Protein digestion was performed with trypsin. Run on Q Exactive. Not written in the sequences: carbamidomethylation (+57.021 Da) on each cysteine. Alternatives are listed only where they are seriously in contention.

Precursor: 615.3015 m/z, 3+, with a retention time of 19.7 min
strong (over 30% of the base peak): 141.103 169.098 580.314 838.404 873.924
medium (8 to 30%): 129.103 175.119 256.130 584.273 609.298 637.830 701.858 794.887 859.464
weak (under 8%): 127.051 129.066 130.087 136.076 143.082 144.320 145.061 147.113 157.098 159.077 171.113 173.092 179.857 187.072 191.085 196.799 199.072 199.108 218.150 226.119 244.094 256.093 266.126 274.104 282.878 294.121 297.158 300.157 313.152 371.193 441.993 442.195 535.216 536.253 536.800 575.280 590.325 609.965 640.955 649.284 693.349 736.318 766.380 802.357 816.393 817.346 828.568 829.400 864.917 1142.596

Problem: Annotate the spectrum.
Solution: 175.12 is y1 +R | 590.33 is y5 | 859.46 is y8 +PAT | 536.80 is y10++ +GR | 580.31 is y11++ +S | 637.83 is y12++ +D | 701.86 is y13++ +Q | 766.38 is y14++ +E | 794.89 is y15++ +G | 838.40 is y16++ +S | 873.92 is y17++ +A | 169.10 is b2 +PA | 256.13 is b3 +S | 313.15 is b4 +G | 442.20 is b5 +E | 1142.60 is y11-NH3 | 693.35 is y13-NH3++ | 829.40 is y16-H2O++ | 864.92 is y17-H2O++ | 141.10 is a2 | 609.30 is prec-H2O+++ | 127.05 is SG-H2O internal | 145.06 is SG internal | 159.08 is AS internal | 173.09 is AT internal | 187.07 is GE internal | 244.09 is QD internal | 256.09 is SGE-H2O internal | 274.10 is SGE internal

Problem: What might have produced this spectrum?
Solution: PASGEQDSGRPATSTLNR (0.99)

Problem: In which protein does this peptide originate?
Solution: Eukaryotic translation initiation factor 4 gamma, 1a (EIF4G1, A0A671UT41), residues 1255 to 1272.

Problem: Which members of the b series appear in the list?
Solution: b2, b3, b4 and b5.

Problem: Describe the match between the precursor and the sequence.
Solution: The computed m/z is 615.3013; the error is therefore +0.4 ppm.